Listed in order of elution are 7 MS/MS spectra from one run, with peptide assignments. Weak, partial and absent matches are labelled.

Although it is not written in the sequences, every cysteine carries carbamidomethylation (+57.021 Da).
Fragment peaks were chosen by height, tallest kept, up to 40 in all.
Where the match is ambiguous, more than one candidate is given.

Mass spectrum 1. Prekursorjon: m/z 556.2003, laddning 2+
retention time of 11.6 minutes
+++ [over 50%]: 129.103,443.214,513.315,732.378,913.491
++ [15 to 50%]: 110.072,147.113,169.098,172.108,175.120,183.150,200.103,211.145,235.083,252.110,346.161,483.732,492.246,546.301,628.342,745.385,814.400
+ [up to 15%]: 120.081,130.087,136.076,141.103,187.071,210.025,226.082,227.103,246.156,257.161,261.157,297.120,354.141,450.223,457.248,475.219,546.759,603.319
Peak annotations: none
Possible sequences: unassigned

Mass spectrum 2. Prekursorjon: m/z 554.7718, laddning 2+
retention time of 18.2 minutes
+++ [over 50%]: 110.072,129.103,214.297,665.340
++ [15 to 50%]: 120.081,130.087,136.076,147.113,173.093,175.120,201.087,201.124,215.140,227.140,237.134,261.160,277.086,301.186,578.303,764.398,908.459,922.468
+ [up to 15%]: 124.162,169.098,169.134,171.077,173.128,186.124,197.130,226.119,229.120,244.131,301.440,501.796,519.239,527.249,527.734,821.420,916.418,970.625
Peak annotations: 120.081 imm(F); 173.093 a2; 175.120 y1; 201.087 b2; 226.119 SGV-18 internal; 244.131 SGV internal; 578.303 y6; 665.340 y7; 764.398 y8; 821.420 y9; 908.459 y10; 916.418 b11-18
Possible sequences:
1) AESGVSGFAGAR (confidence 95%)
Bonds covered: 6 of 11 | Source protein: Uncharacterized protein col4a2 (col4a2, A0A8M6Z838) | Taxon: Danio rerio

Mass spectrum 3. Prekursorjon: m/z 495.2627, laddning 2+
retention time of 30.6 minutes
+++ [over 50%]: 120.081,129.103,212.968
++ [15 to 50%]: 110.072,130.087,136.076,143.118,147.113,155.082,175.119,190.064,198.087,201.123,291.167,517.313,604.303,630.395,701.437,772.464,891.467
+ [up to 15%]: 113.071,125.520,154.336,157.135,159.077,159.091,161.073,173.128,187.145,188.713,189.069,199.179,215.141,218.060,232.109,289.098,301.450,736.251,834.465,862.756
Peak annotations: 175.119 y1; 190.064 a2; 218.060 b2; 289.098 b3; 517.313 y5; 630.395 y6; 701.437 y7; 772.464 y8
Possible sequences:
1) GCAALASALR (confidence 85%)
Bonds covered: 5 of 9

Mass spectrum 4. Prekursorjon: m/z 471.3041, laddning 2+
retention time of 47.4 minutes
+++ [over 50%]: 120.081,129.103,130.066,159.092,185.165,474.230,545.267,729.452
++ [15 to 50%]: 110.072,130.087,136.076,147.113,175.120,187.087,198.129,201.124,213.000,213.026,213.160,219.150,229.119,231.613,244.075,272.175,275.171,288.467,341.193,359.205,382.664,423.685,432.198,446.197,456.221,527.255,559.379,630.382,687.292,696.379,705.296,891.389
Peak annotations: 129.103 y1-18; 130.087 y1-17; 147.113 y1; 185.165 a2; 213.160 b2; 275.171 y2; 630.382 y5; 729.452 y6
Possible sequences:
1) LVVEILQK (confidence 75%)

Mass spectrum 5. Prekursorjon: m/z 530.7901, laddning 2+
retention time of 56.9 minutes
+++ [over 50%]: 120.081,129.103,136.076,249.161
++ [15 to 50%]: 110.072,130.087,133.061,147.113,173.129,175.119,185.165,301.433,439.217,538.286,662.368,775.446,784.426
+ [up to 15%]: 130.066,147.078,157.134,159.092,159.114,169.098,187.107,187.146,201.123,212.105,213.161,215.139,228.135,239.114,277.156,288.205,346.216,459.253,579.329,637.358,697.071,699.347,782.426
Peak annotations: 120.081 imm(F); 129.103 y1-18; 130.087 y1-17; 136.076 imm(Y); 147.113 y1; 249.161 a2; 277.156 b2; 346.216 FVV internal; 439.217 y3; 538.286 y4; 637.358 y5; 784.426 y6
Possible sequences:
1) YIFVVYEK (confidence 90%)
Bonds covered: 5 of 7 | Source protein: Sialidase-1 (neu1, Q1LWP9) | Taxon: Danio rerio

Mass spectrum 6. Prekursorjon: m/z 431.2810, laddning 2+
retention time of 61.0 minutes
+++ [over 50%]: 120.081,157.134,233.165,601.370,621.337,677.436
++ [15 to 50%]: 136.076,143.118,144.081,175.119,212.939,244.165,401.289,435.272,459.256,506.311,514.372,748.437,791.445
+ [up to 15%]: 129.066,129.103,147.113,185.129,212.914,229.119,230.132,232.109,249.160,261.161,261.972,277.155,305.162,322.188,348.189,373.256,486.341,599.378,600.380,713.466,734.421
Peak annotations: 136.076 imm(Y); 157.134 a2; 175.119 y1; 185.129 b2; 348.189 b3; 401.289 y3; 514.372 y4; 677.436 y5
Possible sequences:
1) AIYLLIR (confidence 60%)

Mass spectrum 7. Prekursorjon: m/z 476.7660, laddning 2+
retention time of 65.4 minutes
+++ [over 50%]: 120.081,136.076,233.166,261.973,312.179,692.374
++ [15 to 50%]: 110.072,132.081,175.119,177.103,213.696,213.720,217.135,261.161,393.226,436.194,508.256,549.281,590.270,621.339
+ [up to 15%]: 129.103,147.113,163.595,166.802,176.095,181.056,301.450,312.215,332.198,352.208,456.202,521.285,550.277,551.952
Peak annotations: 120.081 imm(F); 175.119 y1; 233.166 a2; 261.161 b2; 332.198 b3; 393.226 y3; 508.256 y4; 621.339 y5; 692.374 y6
Possible sequences:
1) FIALDFAR (confidence 85%)
Bonds covered: 5 of 7 | Source protein: Uncharacterized protein LOC393348 (zgc:64106, A0A8M1PEE4) | Taxon: Danio rerio

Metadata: Biological source: Danio rerio. GI tract homogenized in 1% SDS with sonication; proteins run ~2 cm into 12% SDS-PAGE, in-gel reduction, alkylation and trypsin digestion; peptides extracted with formic acid/acetonitrile; label-free LC-MS/MS on Q Exactive HF. Sample conditions: material: gastrointestinal tract. The peptides come from proteins digested with trypsin. Acquired on Q Exactive HF with HCD.